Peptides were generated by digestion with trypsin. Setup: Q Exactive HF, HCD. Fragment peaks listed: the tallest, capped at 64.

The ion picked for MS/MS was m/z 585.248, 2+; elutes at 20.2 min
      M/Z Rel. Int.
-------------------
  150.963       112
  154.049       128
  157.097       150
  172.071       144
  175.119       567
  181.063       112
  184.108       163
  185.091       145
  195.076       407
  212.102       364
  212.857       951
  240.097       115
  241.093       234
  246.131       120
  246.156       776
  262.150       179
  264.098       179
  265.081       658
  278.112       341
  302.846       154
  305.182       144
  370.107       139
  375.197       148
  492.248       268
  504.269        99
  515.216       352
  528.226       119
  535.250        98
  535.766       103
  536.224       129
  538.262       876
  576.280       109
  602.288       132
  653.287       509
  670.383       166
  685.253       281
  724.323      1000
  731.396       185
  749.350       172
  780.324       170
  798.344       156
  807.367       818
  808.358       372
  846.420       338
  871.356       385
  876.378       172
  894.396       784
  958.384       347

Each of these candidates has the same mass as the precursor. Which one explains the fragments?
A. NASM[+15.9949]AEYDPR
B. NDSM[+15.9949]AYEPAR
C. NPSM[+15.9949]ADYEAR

C

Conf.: 99%
Assignments:
- 175.119: y1
- 184.108: a2
- 195.076: b2-NH3
- 212.102: b2
- 246.156: y2
- 375.197: y3
- 528.226: y9++
- 538.262: y4
- 653.287: y5
- 724.323: y6
- 871.356: y7
- 894.396: y8-CH4SO
- 958.384: y8